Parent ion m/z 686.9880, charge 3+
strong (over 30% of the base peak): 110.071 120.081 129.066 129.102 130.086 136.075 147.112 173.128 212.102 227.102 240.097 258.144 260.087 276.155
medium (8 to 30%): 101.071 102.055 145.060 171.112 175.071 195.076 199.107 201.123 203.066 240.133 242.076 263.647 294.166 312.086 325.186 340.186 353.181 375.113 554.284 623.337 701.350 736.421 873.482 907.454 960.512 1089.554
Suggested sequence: (pyro)-QQLGSDSGDVESHLSFLEK, probability 99%
Mods: cyclisation to pyroglutamate on the N-terminus
Explained intensity: 69%
From protein: Apolipoprotein A-IV (Apoa4, P02651)
Neutral mass: 2057.942 Da
Residues the ladder does not order: Q1-Q2, G4-V10, S15-L17
Peak identities:
y(1)	147.11
y(2)	276.16
y(5)	623.34
y(6)	736.42
y(7)	873.48
y(8)	960.51
y(9)	1089.55
b(2)	240.10
b(3)	353.18
y(1)-H2O	129.10
y(1)-NH3	130.09
y(2)-H2O	258.14
a(2)	212.10
a(3)	325.19
internal-GS	145.06
internal-LG	171.11
internal-LS-CO	173.13
internal-SD-CO	175.07
internal-LS	201.12
internal-SD	203.07
internal-GSD-H2O	242.08
internal-GSD	260.09
internal-DSGD	375.11
imm(Q)	101.07
imm(E)	102.06
imm(H)	110.07
imm(F)	120.08

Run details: The sample was sourced from Rattus norvegicus. Conditions of this sample: method: nanoLC-MS/MS, data-dependent acquisition, label-free. The protein sample was treated with trypsin for digestion.